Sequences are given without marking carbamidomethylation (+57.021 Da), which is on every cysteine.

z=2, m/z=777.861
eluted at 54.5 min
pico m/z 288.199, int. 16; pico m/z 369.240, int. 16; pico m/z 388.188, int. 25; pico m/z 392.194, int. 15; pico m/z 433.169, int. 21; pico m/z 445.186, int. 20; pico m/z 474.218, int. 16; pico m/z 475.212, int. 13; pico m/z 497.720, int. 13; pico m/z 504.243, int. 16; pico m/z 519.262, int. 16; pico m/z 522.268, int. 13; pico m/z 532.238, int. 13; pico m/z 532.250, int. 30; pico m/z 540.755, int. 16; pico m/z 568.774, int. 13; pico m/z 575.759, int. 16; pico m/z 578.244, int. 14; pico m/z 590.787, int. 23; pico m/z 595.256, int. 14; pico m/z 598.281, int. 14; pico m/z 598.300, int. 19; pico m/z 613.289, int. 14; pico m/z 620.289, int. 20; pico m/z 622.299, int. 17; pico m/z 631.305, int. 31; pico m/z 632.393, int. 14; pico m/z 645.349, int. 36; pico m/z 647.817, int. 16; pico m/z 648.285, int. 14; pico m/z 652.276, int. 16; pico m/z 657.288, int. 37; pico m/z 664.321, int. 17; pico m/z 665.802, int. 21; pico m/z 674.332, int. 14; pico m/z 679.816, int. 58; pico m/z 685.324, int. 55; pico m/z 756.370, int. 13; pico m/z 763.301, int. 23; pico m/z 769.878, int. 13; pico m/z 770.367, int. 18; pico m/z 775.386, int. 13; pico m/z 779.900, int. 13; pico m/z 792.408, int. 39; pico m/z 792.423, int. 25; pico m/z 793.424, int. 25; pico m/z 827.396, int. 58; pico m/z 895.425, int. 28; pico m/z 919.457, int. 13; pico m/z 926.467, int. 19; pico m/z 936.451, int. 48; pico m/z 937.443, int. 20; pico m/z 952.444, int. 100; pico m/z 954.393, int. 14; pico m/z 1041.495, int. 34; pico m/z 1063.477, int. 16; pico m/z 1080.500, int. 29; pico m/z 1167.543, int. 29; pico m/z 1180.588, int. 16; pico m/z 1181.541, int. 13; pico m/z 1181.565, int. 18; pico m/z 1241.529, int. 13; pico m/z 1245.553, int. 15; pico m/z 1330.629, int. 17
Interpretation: [Glu->pyro-Glu]-ELYSQCFDELIR - 0.70
Neutral mass: 1553.707 Da
Fragment annotation: {"y2 +IR": 288.199, "y5 +DEL": 645.349, "y6 +F": 792.423, "y7 +C": 952.444, "y8 +Q": 1080.500, "y8^2": 540.755, "y9 +S": 1167.543, "y10^2 +Y": 665.802, "b3 +[Glu->pyro-Glu]-ELY": 388.188, "b4 +S": 475.212, "b6 +QC": 763.301, "y6-17": 775.386, "y8-17": 1063.477, "y8-17^2": 532.250, "y9-17^2": 575.759, "y10-17^2": 657.288, "y6 M+1": 793.424}

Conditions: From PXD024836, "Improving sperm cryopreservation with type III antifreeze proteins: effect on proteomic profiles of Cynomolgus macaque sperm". Recorded for this sample: organism: Macaca fascicularis; material: sperm. The proteins were cleaved with trypsin. Acquisition was done on timsTOF Pro.